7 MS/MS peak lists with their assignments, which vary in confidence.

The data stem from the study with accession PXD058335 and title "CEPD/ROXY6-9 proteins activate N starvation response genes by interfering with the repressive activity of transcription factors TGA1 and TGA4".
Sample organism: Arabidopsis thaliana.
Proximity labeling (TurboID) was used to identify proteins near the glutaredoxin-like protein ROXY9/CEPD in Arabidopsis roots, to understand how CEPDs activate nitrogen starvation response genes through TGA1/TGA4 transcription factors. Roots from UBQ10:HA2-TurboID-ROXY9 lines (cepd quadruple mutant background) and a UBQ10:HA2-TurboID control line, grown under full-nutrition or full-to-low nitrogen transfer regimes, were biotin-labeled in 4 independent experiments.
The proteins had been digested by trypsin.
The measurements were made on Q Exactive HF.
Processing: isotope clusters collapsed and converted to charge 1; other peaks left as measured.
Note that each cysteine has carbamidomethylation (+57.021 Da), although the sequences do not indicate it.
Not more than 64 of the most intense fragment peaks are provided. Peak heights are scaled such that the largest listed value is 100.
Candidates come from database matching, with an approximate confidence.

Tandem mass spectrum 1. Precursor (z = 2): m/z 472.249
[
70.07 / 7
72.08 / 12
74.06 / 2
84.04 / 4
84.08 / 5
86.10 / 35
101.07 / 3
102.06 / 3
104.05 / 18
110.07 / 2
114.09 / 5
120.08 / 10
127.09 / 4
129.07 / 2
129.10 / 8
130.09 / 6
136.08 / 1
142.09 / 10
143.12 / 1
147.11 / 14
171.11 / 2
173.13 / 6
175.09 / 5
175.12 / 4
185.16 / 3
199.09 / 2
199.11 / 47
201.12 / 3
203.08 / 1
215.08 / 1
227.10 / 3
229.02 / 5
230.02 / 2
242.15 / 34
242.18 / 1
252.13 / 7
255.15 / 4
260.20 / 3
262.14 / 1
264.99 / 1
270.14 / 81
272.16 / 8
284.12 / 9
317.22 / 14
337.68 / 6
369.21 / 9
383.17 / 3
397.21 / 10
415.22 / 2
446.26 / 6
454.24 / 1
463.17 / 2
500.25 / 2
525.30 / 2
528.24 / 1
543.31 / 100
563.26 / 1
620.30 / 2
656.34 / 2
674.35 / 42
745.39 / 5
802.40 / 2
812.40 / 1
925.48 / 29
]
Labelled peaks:
147.11 → y1 +K
260.20 → y2 +L
317.22 → y3 +G
446.26 → y4 +E
543.31 → y5 +P
272.16 → y5++
674.35 → y6 +M
337.68 → y6++
745.39 → y7 +A
142.09 → b1 +[Formyl]-L
199.11 → b2 +G
270.14 → b3 +A
129.10 → y1-H2O
130.09 → y1-NH3
525.30 → y5-H2O
656.34 → y6-H2O
252.13 → b3-H2O
383.17 → b4-H2O
114.09 → a1
171.11 → a2
242.15 → a3
101.07 → internal-GA-CO
129.07 → internal-GA
175.09 → internal-AM-CO
203.08 → internal-AM
227.10 → internal-PE
284.12 → internal-PEG
397.21 → internal-PEGL
70.07 → P immonium
84.04 → E-H2O immonium
84.08 → K-NH3 immonium
86.10 → L/I immonium
102.06 → E immonium
104.05 → M immonium
Top candidate: [Formyl]-LGAMPEGLK
Estimated confidence: favoured

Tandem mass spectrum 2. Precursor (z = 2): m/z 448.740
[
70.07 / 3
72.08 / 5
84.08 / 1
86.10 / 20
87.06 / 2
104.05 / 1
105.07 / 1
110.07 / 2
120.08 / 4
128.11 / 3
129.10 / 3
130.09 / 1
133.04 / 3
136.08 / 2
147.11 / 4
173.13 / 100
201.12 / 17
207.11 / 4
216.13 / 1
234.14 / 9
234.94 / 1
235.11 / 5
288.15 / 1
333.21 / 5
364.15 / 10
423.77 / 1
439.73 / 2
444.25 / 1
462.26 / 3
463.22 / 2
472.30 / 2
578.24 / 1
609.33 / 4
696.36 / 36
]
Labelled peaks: nothing assigned
Top candidate: unidentified

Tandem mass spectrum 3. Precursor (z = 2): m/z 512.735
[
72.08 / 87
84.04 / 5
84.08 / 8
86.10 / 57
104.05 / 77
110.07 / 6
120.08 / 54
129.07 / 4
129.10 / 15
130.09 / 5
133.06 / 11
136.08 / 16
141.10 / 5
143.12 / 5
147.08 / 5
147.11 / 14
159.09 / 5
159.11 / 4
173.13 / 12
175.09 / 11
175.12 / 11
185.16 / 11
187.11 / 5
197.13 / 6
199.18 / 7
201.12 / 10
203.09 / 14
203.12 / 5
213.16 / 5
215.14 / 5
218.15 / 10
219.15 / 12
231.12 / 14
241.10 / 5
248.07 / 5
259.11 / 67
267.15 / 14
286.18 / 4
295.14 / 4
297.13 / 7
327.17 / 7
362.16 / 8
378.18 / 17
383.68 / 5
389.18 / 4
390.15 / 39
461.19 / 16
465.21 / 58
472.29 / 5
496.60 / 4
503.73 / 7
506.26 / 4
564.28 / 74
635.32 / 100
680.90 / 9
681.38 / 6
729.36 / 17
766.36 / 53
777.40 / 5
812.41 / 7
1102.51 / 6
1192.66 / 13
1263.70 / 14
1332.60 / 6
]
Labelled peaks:
147.11 → y1 +K
218.15 → y2 +A
378.18 → y3 +C
465.21 → y4 +S
564.28 → y5 +V
635.32 → y6 +A
766.36 → y7 +M
383.68 → y7++
259.11 → b2 +[Formyl]-MV
390.15 → b3 +M
461.19 → b4 +A
129.10 → y1-H2O
130.09 → y1-NH3
201.12 → y2-NH3
241.10 → b2-H2O
231.12 → a2
362.16 → a3
503.73 → prec-H2O++
159.11 → internal-VS-CO
175.09 → internal-MA-CO
187.11 → internal-VS
203.09 → internal-MA
248.07 → internal-SC
389.18 → internal-MAVS
72.08 → V immonium
84.08 → K-NH3 immonium
104.05 → M immonium
Top candidate: [Formyl]-MVMAVSCAK
Estimated confidence: probable
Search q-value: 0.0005

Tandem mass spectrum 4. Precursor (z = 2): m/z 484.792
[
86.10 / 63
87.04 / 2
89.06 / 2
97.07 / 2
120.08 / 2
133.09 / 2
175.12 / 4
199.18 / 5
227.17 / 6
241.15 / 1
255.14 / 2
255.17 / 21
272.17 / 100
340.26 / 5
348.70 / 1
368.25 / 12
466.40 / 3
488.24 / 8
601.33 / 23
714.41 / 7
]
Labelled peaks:
175.12 → y1 +R
272.17 → y2 +P
488.24 → y4 +TD
601.33 → y5 +L
714.41 → y6 +I
255.17 → b2 +[Formyl]-LL
368.25 → b3 +I
255.14 → y2-NH3
348.70 → y6-H2O++
227.17 → a2
340.26 → a3
86.10 → L/I immonium
Top candidate: [Formyl]-LLILTDPR
Estimated confidence: probable
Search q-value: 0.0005

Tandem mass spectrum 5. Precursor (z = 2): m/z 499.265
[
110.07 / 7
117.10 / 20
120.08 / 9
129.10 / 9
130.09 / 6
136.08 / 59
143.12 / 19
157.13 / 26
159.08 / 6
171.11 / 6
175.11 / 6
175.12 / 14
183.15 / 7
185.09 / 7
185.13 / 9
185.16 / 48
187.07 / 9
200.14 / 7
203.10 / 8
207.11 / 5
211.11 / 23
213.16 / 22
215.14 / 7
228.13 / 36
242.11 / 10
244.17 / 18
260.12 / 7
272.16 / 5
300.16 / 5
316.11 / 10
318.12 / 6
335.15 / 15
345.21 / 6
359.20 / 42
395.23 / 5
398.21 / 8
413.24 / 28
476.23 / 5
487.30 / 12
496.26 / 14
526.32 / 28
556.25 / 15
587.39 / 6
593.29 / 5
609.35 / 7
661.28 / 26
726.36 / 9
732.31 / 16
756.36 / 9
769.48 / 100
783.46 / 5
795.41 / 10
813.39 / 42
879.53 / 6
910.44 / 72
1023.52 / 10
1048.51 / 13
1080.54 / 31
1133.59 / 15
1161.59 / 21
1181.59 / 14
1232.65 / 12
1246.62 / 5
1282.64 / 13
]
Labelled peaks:
175.12 → y1 +R
556.25 → y4 +SYM
726.36 → y6 +GI
813.39 → y7 +S
185.13 → b2 +AL
272.16 → b3 +S
157.13 → a2
244.17 → a3
136.08 → Y immonium
Top candidate: ALSGISYMR
Estimated confidence: outside chance

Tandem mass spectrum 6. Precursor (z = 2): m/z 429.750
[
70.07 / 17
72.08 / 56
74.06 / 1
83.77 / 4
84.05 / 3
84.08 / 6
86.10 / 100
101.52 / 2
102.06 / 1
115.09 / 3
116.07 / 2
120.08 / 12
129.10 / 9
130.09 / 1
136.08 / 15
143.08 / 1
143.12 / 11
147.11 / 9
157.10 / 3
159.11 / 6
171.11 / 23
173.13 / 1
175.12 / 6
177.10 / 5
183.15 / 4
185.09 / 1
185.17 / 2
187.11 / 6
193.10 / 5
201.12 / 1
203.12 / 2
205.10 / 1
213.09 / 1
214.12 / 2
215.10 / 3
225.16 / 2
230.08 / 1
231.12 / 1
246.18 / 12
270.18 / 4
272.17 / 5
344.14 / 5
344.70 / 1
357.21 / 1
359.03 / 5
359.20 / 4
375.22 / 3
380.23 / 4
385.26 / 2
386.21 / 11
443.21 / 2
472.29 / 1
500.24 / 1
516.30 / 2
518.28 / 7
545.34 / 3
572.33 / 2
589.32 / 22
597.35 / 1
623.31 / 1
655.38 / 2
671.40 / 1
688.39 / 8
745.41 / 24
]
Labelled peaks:
147.11 → y1 +K
246.18 → y2 +V
375.22 → y3 +E
518.28 → y4 +E[Methyl]
589.32 → y5 +A
688.39 → y6 +V
344.70 → y6++
745.41 → y7 +G
171.11 → b2 +LG
270.18 → b3 +V
129.10 → y1-H2O
130.09 → y1-NH3
357.21 → y3-H2O
143.12 → a2
157.10 → internal-GV
187.11 → internal-AE[Methyl]-CO
215.10 → internal-AE[Methyl]
344.14 → internal-AE[Methyl]E
443.21 → internal-VAE[Methyl]E
72.08 → V immonium
84.05 → E-H2O immonium
84.08 → K-NH3 immonium
86.10 → L/I immonium
102.06 → E immonium
Top candidate: LGVAE[Methyl]EVK
Estimated confidence: probable
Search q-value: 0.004

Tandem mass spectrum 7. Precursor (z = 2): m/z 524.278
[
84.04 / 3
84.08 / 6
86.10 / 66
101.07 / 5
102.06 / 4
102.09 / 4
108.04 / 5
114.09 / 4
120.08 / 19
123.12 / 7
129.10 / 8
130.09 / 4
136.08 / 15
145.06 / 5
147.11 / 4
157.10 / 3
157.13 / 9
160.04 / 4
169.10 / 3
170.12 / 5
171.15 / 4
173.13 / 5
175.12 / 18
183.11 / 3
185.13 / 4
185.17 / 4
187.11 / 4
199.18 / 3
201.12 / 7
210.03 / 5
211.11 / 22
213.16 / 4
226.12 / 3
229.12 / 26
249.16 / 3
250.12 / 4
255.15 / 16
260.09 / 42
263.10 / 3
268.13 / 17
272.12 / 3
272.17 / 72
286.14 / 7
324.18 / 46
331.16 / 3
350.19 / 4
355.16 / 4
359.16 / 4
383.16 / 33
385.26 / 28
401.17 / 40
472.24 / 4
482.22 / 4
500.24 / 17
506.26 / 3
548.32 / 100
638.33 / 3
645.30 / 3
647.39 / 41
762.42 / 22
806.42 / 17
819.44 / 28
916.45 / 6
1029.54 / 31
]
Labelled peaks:
175.12 → y1 +R
272.17 → y2 +P
385.26 → y3 +I
548.32 → y4 +Y
647.39 → y5 +V
762.42 → y6 +D
819.44 → y7 +G
229.12 → b2 +[Formyl]-IS
286.14 → b3 +G
401.17 → b4 +D
500.24 → b5 +V
255.15 → y2-NH3
211.11 → b2-H2O
268.13 → b3-H2O
383.16 → b4-H2O
482.22 → b5-H2O
114.09 → a1
201.12 → a2
472.24 → a5
145.06 → internal-SG
260.09 → internal-SGD
272.12 → internal-GDV
359.16 → internal-SGDV
86.10 → L/I immonium
136.08 → Y immonium
Top candidate: [Formyl]-ISGDVYIPR
Estimated confidence: favoured
Close rivals: IS[Formyl]GDVYIPR, outside chance